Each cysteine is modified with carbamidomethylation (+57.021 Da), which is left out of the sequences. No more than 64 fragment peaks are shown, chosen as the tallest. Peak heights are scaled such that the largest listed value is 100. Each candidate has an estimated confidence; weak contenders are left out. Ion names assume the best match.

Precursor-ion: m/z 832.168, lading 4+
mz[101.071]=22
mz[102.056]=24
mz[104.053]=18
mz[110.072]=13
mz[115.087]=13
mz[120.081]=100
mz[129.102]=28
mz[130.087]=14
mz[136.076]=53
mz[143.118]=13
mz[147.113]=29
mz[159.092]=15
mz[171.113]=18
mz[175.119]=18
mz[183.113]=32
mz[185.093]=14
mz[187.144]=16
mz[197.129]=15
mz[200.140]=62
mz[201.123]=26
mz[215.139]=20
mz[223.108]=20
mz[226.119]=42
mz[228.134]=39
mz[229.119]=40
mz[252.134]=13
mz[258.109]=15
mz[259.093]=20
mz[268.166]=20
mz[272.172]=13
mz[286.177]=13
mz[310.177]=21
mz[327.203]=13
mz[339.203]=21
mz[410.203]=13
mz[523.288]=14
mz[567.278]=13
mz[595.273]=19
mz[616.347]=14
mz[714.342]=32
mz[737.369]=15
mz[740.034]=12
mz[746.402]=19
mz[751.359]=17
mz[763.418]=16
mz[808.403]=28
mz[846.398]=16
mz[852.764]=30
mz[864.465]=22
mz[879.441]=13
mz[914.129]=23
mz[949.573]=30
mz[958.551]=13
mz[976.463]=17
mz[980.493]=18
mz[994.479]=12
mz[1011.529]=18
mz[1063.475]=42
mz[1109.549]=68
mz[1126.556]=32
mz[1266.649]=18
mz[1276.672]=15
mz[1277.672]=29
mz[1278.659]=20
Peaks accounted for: 101.071 (a1); 102.056 (imm E); 120.081 (imm F); 129.102 (y1-H2O); 130.087 (y1-NH3); 147.113 (y1); 185.093 (int PS); 200.140 (a2); 201.123 (int VE-CO); 226.119 (int PQ); 228.134 (b2); 229.119 (int VE); 259.093 (int EE); 310.177 (b3-NH3); 327.203 (b3); 339.203 (int PQL); 410.203 (int PSPQ); 523.288 (int PSPQL); 567.278 (b5-H2O); 740.034 (y19+++); 763.418 (y6); 852.764 (y22+++); 864.465 (y7); 914.129 (y24+++); 994.479 (b9); 1011.529 (y8); 1109.549 (y19++); 1126.556 (y9)
Matches:
  QVVEEPSPQLPADKFSAEFVDFTSQCLKK selected as M+1 - highly likely, 90%
Modified residues: only the fixed ones; Monoisotopic mass: 3323.6384 Da; Matched intensity: 53%; Bonds covered: 11 of 28; Protein: Dual specificity mitogen-activated protein kinase kinase 6 (MAP2K6, P52564); Position in protein: 269-297; Precursor neutral mass: 3324.643 Da (M+1 peak); Order not shown by the fragments: Q1-V2, P6-S7, P8-Q9, P11-V20, S24-K28

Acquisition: This one is from Homo sapiens. The sample: material: kidney tissue; method: LC-MS/MS, Q Exactive HF. Protease: trypsin. Fragmentation was done with HCD.